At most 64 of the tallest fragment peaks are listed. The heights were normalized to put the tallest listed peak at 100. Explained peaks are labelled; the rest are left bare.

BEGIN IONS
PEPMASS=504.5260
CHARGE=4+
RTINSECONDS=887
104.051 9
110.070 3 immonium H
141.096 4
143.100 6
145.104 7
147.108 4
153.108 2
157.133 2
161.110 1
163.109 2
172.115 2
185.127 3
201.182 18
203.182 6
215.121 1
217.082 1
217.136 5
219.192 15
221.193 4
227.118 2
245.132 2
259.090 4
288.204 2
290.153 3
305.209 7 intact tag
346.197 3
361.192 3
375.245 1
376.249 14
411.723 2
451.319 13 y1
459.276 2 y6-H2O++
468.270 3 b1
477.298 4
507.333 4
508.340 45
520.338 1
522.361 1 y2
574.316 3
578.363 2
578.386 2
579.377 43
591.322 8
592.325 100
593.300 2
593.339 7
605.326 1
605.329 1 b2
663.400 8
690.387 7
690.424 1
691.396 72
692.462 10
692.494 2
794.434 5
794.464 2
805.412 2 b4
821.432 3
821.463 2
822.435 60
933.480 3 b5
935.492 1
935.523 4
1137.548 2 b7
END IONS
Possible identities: {"[+304.2054]-YHAEQFGLQDAK[+304.2054]": 0.90}
Elemental formula: C77[13C]14H139N23[15N]2O26; Precursor mass error: +0.8 ppm; Cleavages seen: 7 of 11; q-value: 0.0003; Measured neutral mass: 2014.075 Da; Residues whose order the peaks leave open: A3-E4, F6-G7, L8-D10
Looks chimeric with: [+304.2054]-ATDVMIAGK[+304.2054] (3+), giving b2 477.298, y2 508.340, y3 579.377, b3 592.325, b4 691.396, y4 692.462, b5 822.435

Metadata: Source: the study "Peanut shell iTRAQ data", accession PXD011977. The sample originates from Arachis hypogaea. Recorded for this sample: run type: fraction series; material: shell; extract: high-pH reversed-phase peptide fraction; itraq channels: mixed treatment conditions. For digestion, trypsin was used. The measurements were made on TripleTOF 5600.